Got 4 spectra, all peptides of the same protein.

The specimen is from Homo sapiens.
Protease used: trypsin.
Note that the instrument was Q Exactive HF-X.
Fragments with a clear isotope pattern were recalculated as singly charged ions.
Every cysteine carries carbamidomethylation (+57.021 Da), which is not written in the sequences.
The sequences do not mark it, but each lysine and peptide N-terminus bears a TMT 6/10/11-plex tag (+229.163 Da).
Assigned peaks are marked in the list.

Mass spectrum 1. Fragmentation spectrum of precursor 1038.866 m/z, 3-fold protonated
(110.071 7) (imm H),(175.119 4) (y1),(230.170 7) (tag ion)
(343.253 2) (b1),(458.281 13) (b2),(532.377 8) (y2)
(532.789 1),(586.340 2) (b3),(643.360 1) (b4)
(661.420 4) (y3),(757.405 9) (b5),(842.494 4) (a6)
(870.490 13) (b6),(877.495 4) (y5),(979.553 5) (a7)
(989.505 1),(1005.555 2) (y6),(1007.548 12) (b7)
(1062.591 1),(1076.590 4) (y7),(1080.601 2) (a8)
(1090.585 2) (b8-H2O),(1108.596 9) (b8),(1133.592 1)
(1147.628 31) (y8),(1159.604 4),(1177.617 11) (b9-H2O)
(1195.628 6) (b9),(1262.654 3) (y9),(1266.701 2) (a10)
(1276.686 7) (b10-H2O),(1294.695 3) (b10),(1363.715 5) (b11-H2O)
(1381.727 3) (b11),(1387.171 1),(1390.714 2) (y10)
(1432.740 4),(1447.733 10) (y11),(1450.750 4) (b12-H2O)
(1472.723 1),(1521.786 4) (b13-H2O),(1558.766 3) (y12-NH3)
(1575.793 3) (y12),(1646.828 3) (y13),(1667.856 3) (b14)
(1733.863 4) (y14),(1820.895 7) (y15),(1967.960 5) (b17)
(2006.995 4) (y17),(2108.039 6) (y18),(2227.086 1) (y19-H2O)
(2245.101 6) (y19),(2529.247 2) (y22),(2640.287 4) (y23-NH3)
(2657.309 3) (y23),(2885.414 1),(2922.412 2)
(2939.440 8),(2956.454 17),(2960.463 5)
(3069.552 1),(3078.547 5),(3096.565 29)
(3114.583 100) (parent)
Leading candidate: LDQGNLHTSVSSAQGQDAAQSEEKR
Posterior probability: 0.99
Lower-ranked matches: n/a

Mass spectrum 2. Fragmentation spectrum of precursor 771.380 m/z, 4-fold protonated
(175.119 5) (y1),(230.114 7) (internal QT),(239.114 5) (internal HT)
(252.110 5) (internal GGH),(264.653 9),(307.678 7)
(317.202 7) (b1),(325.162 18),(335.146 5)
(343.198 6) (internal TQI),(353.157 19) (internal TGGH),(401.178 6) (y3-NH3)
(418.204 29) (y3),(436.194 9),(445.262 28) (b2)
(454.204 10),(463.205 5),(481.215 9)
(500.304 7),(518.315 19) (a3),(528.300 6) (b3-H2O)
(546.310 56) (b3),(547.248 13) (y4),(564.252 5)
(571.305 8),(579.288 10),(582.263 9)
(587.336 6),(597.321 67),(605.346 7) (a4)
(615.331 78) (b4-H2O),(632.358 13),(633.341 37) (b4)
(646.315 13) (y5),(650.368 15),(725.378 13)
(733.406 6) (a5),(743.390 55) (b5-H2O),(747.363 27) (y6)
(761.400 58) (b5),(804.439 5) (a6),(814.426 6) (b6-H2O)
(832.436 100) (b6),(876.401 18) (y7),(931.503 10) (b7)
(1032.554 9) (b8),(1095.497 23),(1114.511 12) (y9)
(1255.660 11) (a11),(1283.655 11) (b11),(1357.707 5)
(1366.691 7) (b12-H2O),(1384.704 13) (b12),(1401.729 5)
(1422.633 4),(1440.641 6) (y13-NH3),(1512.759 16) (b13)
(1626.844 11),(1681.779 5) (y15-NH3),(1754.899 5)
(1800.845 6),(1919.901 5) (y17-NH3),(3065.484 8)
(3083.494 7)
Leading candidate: SQTSQAVTGGHTQIQAGSHTETVEQDR
Posterior probability: 0.99
Lower-ranked matches: n/a

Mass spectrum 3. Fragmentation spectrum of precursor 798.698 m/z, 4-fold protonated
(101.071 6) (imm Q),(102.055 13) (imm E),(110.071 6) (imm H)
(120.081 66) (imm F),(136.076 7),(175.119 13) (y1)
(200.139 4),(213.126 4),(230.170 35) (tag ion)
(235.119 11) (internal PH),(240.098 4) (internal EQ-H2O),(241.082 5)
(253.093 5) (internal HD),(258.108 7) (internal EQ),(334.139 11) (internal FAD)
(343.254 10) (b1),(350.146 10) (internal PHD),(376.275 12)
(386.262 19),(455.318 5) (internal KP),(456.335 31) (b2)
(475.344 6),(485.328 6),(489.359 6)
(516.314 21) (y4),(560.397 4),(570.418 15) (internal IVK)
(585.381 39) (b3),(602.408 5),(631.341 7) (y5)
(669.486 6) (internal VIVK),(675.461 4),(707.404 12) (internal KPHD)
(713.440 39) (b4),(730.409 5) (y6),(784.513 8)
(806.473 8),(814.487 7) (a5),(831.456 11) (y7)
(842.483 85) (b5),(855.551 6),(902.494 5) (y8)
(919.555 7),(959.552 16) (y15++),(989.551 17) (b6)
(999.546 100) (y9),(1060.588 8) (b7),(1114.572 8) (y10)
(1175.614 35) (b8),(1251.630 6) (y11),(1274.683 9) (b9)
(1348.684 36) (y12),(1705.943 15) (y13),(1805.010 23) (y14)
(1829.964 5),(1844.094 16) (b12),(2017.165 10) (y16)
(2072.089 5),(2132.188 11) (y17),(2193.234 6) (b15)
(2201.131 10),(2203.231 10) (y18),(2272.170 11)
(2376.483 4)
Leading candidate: LLEQEFADVIVKPHDPATVDEVLR
Posterior probability: 0.99
Lower-ranked matches: n/a

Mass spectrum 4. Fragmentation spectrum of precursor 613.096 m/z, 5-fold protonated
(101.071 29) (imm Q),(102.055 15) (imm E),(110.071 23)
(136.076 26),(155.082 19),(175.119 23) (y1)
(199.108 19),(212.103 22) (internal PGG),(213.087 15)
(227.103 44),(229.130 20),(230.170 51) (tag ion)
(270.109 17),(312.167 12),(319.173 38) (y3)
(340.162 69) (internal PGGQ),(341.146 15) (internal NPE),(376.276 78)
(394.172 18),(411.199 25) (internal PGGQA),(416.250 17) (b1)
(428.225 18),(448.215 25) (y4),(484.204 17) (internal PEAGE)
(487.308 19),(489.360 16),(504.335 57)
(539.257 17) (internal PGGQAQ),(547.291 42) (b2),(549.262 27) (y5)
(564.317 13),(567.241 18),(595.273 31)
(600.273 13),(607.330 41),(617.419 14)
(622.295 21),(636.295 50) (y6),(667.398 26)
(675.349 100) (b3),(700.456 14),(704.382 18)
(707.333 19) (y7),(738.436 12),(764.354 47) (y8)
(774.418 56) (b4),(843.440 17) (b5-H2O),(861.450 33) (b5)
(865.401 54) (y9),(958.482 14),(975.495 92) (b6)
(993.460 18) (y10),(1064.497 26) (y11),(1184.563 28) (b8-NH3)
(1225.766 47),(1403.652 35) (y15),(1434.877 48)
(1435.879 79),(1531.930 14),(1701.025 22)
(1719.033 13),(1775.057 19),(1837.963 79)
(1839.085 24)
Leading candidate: WMQVSNPEAGETVPGGQAQTGASTESGR
Posterior probability: 0.99
Lower-ranked matches: n/a

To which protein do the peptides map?
Cornulin (CRNN, Q9UBG3).

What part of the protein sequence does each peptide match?
LLEQEFADVIVKPHDPATVDEVLR (36-59), SQTSQAVTGGHTQIQAGSHTETVEQDR (336-362), WMQVSNPEAGETVPGGQAQTGASTESGR (387-414), LDQGNLHTSVSSAQGQDAAQSEEKR (455-479).

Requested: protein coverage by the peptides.
Coverage by residue: 104 of 495 (21%).